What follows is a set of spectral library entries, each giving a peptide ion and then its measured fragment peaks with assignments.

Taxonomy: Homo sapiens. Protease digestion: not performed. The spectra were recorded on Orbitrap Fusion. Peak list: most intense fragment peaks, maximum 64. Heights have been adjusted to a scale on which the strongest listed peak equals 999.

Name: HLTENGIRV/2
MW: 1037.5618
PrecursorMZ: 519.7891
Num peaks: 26
86.096 31 immonium L/I
110.071 120 immonium H
129.102 10
149.045 10
167.055 28
173.484 13
178.134 20
223.155 70 a(2)
251.150 69 b(2)
299.062 94
344.977 12
416.038 26
470.756 11
504.109 47
558.337 17 y(5)
599.117 117
687.378 17 y(6)
689.357 35
690.946 25
719.052 16
788.426 172 y(7)
802.441 22
901.510 80 y(8)
1020.559 53
1038.570 999 p
1039.389 21
Confidence: 99%

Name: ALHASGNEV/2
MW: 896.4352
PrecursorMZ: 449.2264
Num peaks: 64
84.045 99 immonium E-H2O
84.081 99
86.096 138 immonium L/I
91.058 101
102.055 109 immonium E
110.071 282 immonium H
113.071 67
118.086 221 y(1)
129.102 164
141.066 32
157.134 33 a(2)
159.077 73
173.103 43
173.482 192
183.113 65
199.181 29
209.103 73
223.064 54
225.043 59
225.062 51
226.119 36
227.040 46
229.119 75 y(2)-H2O
244.130 43
251.150 34
261.156 53
304.177 68 b(3)-H2O
316.644 62
322.189 168 b(3)
333.104 39
335.101 31
337.096 33
359.029 31
361.027 245
393.227 62 b(4)
396.218 40
401.251 59
408.705 70
417.712 40
431.088 131
431.709 56
433.086 256
436.903 231
437.237 168
437.569 63
442.907 74
467.205 38
501.059 30
507.783 41
516.279 70
537.279 58 b(6)
543.305 51
587.316 46
623.334 38
651.324 227 b(7)
658.354 91
725.044 316
730.388 95
763.339 125 b(8)-NH3
771.440 57
780.366 999 b(8)
879.419 225
897.447 505 p
1186.648 393
Confidence: 98%

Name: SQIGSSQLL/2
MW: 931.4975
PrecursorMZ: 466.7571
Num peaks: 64
84.044 158 immonium Q-NH3
86.096 999 immonium L/I
101.071 85 immonium Q
105.066 166
129.066 30
132.102 405 y(1)
145.061 32 int GS
146.587 28
146.595 46
146.603 75
146.621 97
146.629 70
146.637 31
146.644 24
171.113 32 int IG
181.061 85
197.129 32
198.087 47 b(2)-H2O
199.071 49 b(2)-NH3
216.098 527 b(2)
245.186 204 y(2)
284.161 34
285.119 22
292.136 21
292.151 35
327.167 33
329.182 157 b(3)
342.141 32
351.167 22
360.152 25 int GSSQ
362.203 20
369.178 47 b(4)-NH3
386.204 55 b(4)
410.204 28
420.189 20
437.215 26
438.199 41
445.240 28 a(5)
455.225 83 b(5)-H2O
460.277 85 y(4)
473.236 214 b(5)
524.248 22
542.259 50 b(6)-H2O
559.284 29
560.269 35 b(6)
577.295 47
586.321 37 y(6)-H2O
604.331 75 y(6)
635.281 20
652.305 32
653.293 48
655.888 20
670.316 201 b(7)-H2O
671.306 74 b(7)-NH3
688.326 642 b(7)
717.414 70 y(7)
766.378 29
773.414 57 a(8)
783.401 79 b(8)-H2O
784.390 105 b(8)-NH3
801.410 723 b(8)
914.494 45
931.398 40
932.490 53
Confidence: 99%

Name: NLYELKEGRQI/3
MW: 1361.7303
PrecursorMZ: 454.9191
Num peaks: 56
102.055 13 immonium E
110.071 18
120.080 12
129.102 90
132.102 10 y(1)
136.075 102 immonium Y
141.102 21
146.060 22
155.118 27
173.129 18
173.483 34
183.113 30
197.129 17
200.139 139 a(2)
228.134 47 b(2)
239.089 121
249.160 10 int LY-CO
265.119 38 int YE-CO
277.154 11 int LY
287.139 45
290.692 10
293.114 29 int YE
329.150 18
357.144 28
360.200 12
405.873 14
429.270 21
429.563 18
449.577 34
470.312 11
473.283 82 y(4)
489.241 29
511.767 14
550.308 17
584.315 12 y(5)-H2O
602.326 164 y(5)
607.371 18
608.371 61
617.337 20
663.391 19
713.395 13 y(6)-NH3
730.421 150 y(6)
778.417 17
778.476 21
843.504 154 y(7)
907.518 259
941.615 16
954.538 76 y(8)-H2O
972.551 129 y(8)
1135.612 999 y(9)
1247.027 11
1248.694 100 y(10)
1258.679 126
1328.684 360
1344.725 44
1362.737 362 p
Confidence: 99%

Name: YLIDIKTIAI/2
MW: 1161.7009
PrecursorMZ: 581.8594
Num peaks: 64
84.081 22 immonium K-NH3
86.096 158 immonium L/I
120.081 30
129.102 56
132.102 76 y(1)
136.076 253 immonium Y
150.058 16
157.134 13
173.129 18
173.483 35
187.144 12 int TI-CO
197.128 15 int TI-H2O
199.181 22
201.123 15 int ID-CO
203.139 45 y(2)
215.139 12 int TI
216.098 16
229.118 19 int ID
245.186 20
249.160 247 a(2)
277.155 157 b(2)
342.203 20 int LID
381.178 17
390.240 16 b(3)
414.272 23 int KTIA
442.242 16
443.234 93
458.262 17 int DIKT
505.267 22 b(4)
506.776 13
516.224 16
523.114 18
545.368 40 y(5)
553.338 19
555.325 21
571.347 58
587.450 13
618.353 30 b(5)
642.384 19
658.454 31 y(6)
666.421 22
668.412 51
684.431 36
701.365 22
719.376 29
755.469 43 y(7)-H2O
773.477 129 y(7)
781.494 59
805.273 20
816.430 13
854.358 13
868.545 23 y(8)-H2O
882.496 15
886.562 275 y(8)
918.355 68
942.575 12 b(8)-H2O
960.581 71 b(8)
996.589 18
999.630 14
1031.442 33
1031.617 88 b(9)
1162.417 35
1162.526 56
1162.710 999 p
Confidence: 99%